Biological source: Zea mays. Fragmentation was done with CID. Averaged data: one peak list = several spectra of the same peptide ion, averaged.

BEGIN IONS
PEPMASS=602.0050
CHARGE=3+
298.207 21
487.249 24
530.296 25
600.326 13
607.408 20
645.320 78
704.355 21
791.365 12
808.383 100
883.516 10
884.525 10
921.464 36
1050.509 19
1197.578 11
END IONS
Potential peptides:
* LLAVPLFELYDNIQR (confident)
Theoretical neutral mass: 1802.9931 Da
Share of listed intensity explained: 100%
Bond coverage: 8 of 14
Assigned peaks: 298.207 -> b3; 487.249 -> internal PLFE; 530.296 -> y4; 600.326 -> internal PLFEL; 607.408 -> b6; 645.320 -> y5; 704.355 -> y11²⁺; 791.365 -> y6-NH3; 808.383 -> y6; 883.516 -> b8; 884.525 -> b8+i; 921.464 -> y7; 1050.509 -> y8; 1197.578 -> y9